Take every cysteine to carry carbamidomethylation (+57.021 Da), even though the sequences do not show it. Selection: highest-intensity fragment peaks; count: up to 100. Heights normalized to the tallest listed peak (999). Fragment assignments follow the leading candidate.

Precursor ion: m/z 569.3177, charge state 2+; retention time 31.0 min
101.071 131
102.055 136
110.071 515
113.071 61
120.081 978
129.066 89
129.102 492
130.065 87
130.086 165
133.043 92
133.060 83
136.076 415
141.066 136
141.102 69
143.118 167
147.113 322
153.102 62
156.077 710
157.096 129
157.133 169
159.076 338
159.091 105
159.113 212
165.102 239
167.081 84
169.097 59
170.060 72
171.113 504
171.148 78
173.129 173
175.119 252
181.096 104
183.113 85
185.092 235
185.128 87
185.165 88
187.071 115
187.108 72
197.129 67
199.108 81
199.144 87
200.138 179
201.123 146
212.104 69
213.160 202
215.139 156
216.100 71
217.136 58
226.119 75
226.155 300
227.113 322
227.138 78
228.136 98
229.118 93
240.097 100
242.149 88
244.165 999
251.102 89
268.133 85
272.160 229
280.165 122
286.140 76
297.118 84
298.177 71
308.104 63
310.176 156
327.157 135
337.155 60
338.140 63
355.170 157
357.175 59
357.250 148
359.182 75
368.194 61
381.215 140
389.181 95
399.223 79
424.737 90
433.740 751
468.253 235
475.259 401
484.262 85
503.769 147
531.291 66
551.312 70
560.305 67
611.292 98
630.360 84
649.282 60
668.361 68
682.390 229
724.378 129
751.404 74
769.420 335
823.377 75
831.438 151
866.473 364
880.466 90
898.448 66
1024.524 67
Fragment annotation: y1 +H 156.077, y2 +A 227.113, y3 +Q 355.170, y4 +L 468.253, y6 +LT 682.390, y7 +S 769.420, y8 +P 866.473, y8²⁺ 433.740, y9²⁺ +T 484.262, b2 +LG 171.113, b3 +T 272.160, y3-NH3 338.140, y7-H2O 751.404, y8-H2O²⁺ 424.737, y9-H2O²⁺ 475.259, y10-H2O²⁺ 503.769, b2-H2O 153.102, b6-H2O 551.312, a2 143.118, a3 244.165, prec-H2O²⁺ 560.305, int(PSL-H2O) 280.165, int(TPS) 286.140, int(PSL) 298.177, int(TPSL) 399.223, imm(Q) 101.071, imm(H) 110.071
Peptide call: LGTPSLTLQAH (prob. 99%)
Mods: none
Chemical formula: C50H84N14O16
Intensity explained: 41%
Bonds covered: 8 of 10
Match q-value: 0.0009
Species: Homo sapiens
Peptide ends: one end was not made by the enzyme

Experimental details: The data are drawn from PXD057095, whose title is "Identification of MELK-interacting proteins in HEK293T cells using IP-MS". The specimen is from Homo sapiens. Experimental condition: strain: HEK293T; material: cell lysate; extract: anti-FLAG immunoprecipitate, 3×FLAG peptide eluate; time: 48 h after transfection. Digestion: trypsin. Note that the data were acquired on Q Exactive HF with HCD fragmentation.